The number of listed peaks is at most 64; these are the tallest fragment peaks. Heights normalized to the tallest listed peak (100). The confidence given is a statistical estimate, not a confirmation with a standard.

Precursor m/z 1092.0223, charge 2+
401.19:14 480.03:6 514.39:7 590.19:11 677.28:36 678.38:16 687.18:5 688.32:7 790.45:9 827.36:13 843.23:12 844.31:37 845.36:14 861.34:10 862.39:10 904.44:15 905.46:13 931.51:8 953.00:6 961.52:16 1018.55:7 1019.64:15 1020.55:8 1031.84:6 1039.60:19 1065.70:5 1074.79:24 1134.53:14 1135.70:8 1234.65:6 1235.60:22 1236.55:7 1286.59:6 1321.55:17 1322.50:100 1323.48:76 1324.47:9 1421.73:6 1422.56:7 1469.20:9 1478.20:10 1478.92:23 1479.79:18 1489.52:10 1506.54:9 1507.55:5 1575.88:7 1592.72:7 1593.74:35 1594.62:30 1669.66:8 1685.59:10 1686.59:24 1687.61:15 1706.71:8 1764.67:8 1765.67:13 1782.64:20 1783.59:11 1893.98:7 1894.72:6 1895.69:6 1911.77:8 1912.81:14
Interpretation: FNTNIN(deam)GVSTDN(deam)GGLYIEPR
How sure: 85%
Lower-ranked matches: another sequence or form [15%]
Mods: deamidation on N6 and deamidation on N12 | Calculated monoisotopic mass: 2182.0178 Da | Share of listed intensity explained: 75% | Bonds covered: 16 of 19 | Measured neutral mass: 2182.030 Da
Peak assignments:
401.19: y3
514.39: y4
677.28: y5
790.45: y6
904.44: y8
1019.64: y9
1134.53: y10
1235.60: y11
1322.50: y12
1421.73: y13
1478.92: y14
1593.74: y15
1706.71: y16
961.52: y18²⁺
1018.55: y19²⁺
590.19: b5
861.34: b8
1506.54: b15
1669.66: b16
1782.64: b17
1911.77: b18
1575.88: y15-H2O
687.18: b6-H2O
688.32: b6-NH3
843.23: b8-H2O
844.31: b8-NH3
931.51: b9-NH3
1489.52: b15-NH3
1764.67: b17-H2O
1765.67: b17-NH3
1893.98: b18-H2O
1894.72: b18-NH3
678.38: y5 isotope
845.36: b8-NH3 isotope
1020.55: y9 isotope
1135.70: y10 isotope
1236.55: y11 isotope
1323.48: y12 isotope
1479.79: y14 isotope
1507.55: b15 isotope
1594.62: y15 isotope
1783.59: b17 isotope
1895.69: b18-NH3 isotope

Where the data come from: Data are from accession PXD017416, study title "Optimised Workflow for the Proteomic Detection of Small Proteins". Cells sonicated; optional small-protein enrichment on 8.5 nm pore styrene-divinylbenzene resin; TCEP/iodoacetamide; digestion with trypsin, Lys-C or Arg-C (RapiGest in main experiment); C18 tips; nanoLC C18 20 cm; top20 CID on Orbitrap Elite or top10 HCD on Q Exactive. Recorded for this sample: organism: Bacillus subtilis; strain: 168 trp+; material: cells; extract: Arg-C digest; method: LTQ Orbitrap Elite, CID. Protein cleavage by trypsin. Peptide fragmentation: CID. Fragments were measured at unit resolution, so match them within 0.5 m/z.